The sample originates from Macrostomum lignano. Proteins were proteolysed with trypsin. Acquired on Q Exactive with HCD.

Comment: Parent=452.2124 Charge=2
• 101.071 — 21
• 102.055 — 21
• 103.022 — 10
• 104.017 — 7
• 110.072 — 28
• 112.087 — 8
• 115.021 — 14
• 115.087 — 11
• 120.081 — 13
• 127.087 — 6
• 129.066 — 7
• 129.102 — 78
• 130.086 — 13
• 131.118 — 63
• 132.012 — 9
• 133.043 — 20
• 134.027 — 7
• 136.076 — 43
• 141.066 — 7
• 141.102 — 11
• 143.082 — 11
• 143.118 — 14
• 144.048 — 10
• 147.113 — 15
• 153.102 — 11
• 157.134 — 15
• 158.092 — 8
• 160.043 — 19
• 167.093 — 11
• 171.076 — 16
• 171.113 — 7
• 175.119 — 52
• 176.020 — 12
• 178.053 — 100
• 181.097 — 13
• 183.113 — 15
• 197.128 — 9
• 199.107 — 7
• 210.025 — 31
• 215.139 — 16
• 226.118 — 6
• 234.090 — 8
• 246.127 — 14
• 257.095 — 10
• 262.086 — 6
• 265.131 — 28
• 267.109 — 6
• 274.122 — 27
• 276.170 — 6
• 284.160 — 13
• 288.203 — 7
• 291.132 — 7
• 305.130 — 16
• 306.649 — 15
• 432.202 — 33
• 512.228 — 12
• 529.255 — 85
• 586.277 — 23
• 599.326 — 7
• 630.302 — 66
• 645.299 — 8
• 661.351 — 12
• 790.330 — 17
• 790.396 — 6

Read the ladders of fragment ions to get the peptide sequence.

The precursor ion at m/z 452.2124 carries charge 2+, so its neutral mass is 902.410 Da.

With water plus a proton (19.018) as the starting point, the y ladder from the C-terminus reads:
y1 175.119: +156.101 = R
y3 432.202: +257.083 = perhaps C(+57.02) + P, or E + Q (order unknown)
y4 529.255: +97.053 = P
y5 630.302: +101.047 = T
y6 790.330: +160.028 = C(+57.02)
What is left from the last y ion to MH+: 113.09 = L/I

Combined: LC(+57.02)TP<257.083>R. These steps give only the mass of each gap. Each L may be isoleucine.

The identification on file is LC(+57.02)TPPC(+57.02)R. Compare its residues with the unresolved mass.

257.083 = PC(+57.02) (calculated 257.083)
Calculated mass 902.410 Da; observed 902.410 Da.

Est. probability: 99%
Fragment matches: 529.255 is y4 | 630.302 is y5 | 175.119 is y1 | 432.202 is y3 | 265.131 is y4 2+ | 274.122 is b2 | 133.043 is Imm-C(cam) | 790.330 is y6 | 306.649 is y5-H2O 2+ | 246.127 is a2 | 512.228 is y4-NH3 | 112.087 is Imm-R-NH3 | 158.092 is y1-NH3